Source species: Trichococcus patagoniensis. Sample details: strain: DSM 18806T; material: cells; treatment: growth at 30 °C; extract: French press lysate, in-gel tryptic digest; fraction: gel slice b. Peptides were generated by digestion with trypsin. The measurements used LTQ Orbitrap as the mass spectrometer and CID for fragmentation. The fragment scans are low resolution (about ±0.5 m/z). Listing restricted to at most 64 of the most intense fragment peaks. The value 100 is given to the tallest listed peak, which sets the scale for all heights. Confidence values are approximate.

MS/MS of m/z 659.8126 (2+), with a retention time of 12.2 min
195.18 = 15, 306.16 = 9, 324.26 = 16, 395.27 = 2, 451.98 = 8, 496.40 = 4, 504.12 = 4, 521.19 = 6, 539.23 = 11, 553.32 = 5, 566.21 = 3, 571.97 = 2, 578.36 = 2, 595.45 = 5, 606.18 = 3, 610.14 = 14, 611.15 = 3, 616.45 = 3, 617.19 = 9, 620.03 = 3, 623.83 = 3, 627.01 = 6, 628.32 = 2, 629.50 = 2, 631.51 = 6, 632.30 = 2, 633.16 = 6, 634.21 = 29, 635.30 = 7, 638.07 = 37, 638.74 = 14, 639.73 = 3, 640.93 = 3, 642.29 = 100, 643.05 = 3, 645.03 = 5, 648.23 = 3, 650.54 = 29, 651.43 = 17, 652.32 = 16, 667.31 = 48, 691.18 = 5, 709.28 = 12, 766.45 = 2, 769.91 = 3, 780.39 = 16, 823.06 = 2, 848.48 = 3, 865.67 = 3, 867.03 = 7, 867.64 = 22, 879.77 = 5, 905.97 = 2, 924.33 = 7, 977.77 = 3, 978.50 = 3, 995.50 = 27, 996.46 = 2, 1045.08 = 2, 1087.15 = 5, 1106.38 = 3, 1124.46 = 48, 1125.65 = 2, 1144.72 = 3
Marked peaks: y3 +YGR at 395.27, y4 +T at 496.40, y5 +G at 553.32, y6 +G at 610.14, y7 +G at 667.31, y8 +I at 780.39, y9 +S at 867.64, y10 +Q at 995.50, y11 +E at 1124.46, b2 +GH at 195.18, b3 +E at 324.26, b5 +QS at 539.23, b7 +IG at 709.28, b8 +G at 766.45, b10 +GT at 924.33, y10-NH3 at 978.50, b3-H2O at 306.16, b5-H2O at 521.19, b6-H2O at 634.21, b7-H2O at 691.18, y6 isotope at 611.15, y10 isotope at 996.46, y11 isotope at 1125.65
Best hit: GHEQSIGGGTYGR
Confidence in the match: firm
Mods: none
Calculated monoisotopic mass: 1317.6062 Da
Explained intensity: 47%
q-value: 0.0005
Protein's organism: Trichococcus patagoniensis
Order not shown by the fragments: G1-H2, Y11-R13